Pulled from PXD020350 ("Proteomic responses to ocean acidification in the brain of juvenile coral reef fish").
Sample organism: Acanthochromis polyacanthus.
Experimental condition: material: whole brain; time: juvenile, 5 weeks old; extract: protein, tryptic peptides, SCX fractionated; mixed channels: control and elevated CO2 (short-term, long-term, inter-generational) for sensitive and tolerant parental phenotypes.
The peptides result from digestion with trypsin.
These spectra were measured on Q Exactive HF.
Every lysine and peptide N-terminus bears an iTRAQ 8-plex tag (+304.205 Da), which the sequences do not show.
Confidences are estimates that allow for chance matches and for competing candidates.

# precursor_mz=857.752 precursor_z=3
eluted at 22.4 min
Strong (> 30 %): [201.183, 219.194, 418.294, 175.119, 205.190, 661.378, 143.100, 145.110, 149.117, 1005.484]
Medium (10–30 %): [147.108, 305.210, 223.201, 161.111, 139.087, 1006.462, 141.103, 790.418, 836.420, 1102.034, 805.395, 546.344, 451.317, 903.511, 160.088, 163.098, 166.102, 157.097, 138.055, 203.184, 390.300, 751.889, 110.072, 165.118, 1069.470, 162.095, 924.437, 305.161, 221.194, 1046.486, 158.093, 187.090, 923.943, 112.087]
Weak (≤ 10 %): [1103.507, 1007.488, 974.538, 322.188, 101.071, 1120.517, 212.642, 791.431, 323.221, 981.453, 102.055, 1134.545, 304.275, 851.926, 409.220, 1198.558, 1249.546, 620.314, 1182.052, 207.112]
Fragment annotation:
- 418.294: b(1)
- 175.119: y(1)
- 661.378: b(3)
- 305.210: cleaved tag
- 790.418: b(4)
- 836.420: precursor-CH4SO+++
- 805.395: y(7)-CH4SO
- 546.344: b(2)
- 903.511: b(5)
- 390.300: a(1)
- 751.889: b(10)++
- 1069.470: y(9)
- 305.161: y(2)-NH3
- 158.093: y(1)-NH3
- 112.087: imm. R-NH3
- 974.538: b(6)
- 322.188: y(2)
- 101.071: imm. Q
- 102.055: imm. E
- 851.926: b(12)++
- 409.220: y(3)
- 1249.546: y(11)-CH4SO
- 620.314: y(5)-CH4SO
Best candidate: LQDEIAQREDAEANM(ox)QSFR [confident, 99%]
Chemical formula: C99[13C]7H171N32[15N]O39S | Theoretical neutral mass: 2570.2338 Da | Intensity explained: 34% | Bond coverage: 11 of 18 | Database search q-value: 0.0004 | From protein: Vimentin like (A0A3Q1F4H9) | Protein's organism: Acanthochromis polyacanthus | Neutral mass: 2570.234 Da | Residues the ladder does not order: Q7-D10, A11-E12, A13-Q16